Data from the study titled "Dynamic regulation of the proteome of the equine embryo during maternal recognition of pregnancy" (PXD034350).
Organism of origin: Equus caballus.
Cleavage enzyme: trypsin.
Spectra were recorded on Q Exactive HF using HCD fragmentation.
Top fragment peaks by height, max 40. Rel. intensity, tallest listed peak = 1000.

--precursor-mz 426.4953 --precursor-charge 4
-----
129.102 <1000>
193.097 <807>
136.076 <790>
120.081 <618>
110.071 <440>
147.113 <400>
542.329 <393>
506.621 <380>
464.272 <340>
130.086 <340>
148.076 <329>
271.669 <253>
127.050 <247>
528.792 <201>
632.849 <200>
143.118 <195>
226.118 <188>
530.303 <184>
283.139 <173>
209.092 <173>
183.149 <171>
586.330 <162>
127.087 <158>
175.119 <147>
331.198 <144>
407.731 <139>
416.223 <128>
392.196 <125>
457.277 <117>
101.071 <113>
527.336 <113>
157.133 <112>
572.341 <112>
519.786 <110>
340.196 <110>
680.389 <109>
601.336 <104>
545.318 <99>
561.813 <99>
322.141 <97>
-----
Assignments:
y1 +K: 147.113
y5: 542.329
y5(2+): 271.669
y6(2+) +H: 340.196
y10(2+): 545.318
y1-H2O: 129.102
y1-NH3: 130.086
b2-NH3: 283.139
Q immonium: 101.071
H immonium: 110.071
Best candidate: [+57.0215]-NKADKPLSIHPQGIK, 0.10; or NKAD[+57.0215]KPLSIHPQGIK, 0.10; or NKADK[+57.0215]PLSIHPQGIK, 0.05; or NK[+57.0215]ADKPLSIHPQGIK, 0.05
Same sequence; the site is what is uncertain.